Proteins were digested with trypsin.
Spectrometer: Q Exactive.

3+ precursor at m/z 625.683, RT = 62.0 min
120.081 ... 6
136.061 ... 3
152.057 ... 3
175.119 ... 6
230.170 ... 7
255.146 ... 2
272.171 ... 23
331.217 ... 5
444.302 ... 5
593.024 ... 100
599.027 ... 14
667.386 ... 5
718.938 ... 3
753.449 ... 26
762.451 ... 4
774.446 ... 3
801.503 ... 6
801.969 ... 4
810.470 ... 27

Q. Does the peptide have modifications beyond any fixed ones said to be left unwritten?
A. Yes. On the peptide: a TMT 6/10/11-plex tag on the N-terminus, a TMT 6/10/11-plex tag on K8 and phosphorylation on S9.

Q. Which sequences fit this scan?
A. [TMT6plex]-TIFPLFMK[TMT6plex]S[Phospho]PR
Chance of being right: 0.99

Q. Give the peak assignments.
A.
120.08 immonium F
175.12 y1
230.17 cleaved tag
255.15 y2-NH3
272.17 y2
331.22 b1
444.30 b2
593.02 parent-H3PO4+++
667.39 y9-H3PO4++
718.94 b8++
753.45 b9-H3PO4++
801.50 b5
801.97 b10-H3PO4++

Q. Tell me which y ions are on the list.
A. y1 and y2.

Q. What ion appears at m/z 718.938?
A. m/z 718.938 represents b8++, namely the first 8 residues (TIFPLFMK), charge 2+.